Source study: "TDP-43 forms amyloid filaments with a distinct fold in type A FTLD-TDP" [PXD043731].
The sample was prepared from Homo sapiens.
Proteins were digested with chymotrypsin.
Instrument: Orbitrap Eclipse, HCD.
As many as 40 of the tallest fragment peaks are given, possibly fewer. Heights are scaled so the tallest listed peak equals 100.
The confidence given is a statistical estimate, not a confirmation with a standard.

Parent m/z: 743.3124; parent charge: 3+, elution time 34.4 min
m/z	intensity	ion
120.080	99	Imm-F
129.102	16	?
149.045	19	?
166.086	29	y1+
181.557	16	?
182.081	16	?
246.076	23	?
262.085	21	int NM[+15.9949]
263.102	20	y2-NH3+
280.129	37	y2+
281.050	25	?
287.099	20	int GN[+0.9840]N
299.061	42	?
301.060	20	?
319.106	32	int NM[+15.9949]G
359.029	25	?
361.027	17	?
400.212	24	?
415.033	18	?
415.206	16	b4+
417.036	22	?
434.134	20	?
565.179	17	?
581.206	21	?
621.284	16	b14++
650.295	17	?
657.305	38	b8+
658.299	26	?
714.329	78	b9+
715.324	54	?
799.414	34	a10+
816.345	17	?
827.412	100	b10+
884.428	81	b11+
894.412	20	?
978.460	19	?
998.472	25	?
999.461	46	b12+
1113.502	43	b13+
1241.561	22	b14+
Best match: GNSRGGGAGLGN[+0.9840]NQGSNM[+15.9949]GGGMNF
Estimated confidence: 45%
Not ruled out: GNSRGGGAGLGN[+0.9840]NQGSNMGGGM[+15.9949]NF 30%; GNSRGGGAGLGNN[+0.9840]QGSNMGGGM[+15.9949]NF 15%
These differ only in where the modification sits.
Protein: TAR DNA-binding protein 43 (TARDBP, Q13148); Location: 290-313; Species: Homo sapiens; Observed mass: 2226.915 Da